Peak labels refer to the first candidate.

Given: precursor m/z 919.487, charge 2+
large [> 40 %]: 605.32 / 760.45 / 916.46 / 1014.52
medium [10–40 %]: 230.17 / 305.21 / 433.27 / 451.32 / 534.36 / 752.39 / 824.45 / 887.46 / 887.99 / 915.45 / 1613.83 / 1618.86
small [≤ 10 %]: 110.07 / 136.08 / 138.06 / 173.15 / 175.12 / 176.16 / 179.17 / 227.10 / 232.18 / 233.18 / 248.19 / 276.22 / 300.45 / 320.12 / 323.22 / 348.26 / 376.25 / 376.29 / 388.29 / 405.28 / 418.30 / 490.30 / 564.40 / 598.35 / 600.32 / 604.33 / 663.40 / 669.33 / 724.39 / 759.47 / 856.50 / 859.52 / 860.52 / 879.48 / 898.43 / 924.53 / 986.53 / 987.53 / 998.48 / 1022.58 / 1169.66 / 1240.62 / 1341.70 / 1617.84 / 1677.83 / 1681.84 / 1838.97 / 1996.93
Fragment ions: 136.08 (imm Y), 305.21 (cleaved tag), 320.12 (internal GDF), 405.28 (a1), 433.27 (b1), 451.32 (y1), 490.30 (b2), 534.36 (y2-CH4SO), 598.35 (y2), 605.32 (b3), 663.40 (y3-CH4SO), 724.39 (a4), 752.39 (b4), 760.45 (y4-CH4SO), 824.45 (y4), 859.52 (y5-CH4SO), 860.52 (y5-CH4SO isotope), 887.46 (a5), 898.43 (b5-NH3), 915.45 (b5), 986.53 (a6), 987.53 (a6 isotope), 1014.52 (b6), 1022.58 (y6-CH4SO), 1169.66 (y7-CH4SO), 1240.62 (b8), 1341.70 (y9-CH4SO)
Peptide call: (tmtpro)-QGDFYVPEM(ox)K(tmtpro) (prob. 99%)
Formula: C71[13C]14H130N14[15N]4O24S
Theoretical neutral mass: 1836.9577 Da
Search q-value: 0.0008
Measured neutral mass: 1836.959 Da
Stretches of unproven order: P7-E8

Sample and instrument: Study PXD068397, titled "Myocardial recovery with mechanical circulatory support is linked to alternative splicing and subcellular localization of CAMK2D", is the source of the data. Sampled organism(s): Homo sapiens. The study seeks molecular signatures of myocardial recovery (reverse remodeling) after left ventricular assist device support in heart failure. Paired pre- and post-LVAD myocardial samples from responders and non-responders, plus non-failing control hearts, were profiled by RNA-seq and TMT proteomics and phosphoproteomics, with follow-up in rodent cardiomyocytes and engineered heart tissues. Peptides were generated by digestion with trypsin. MS used: Q Exactive HF-X. Fragments with a clear isotope pattern were recalculated as singly charged ions.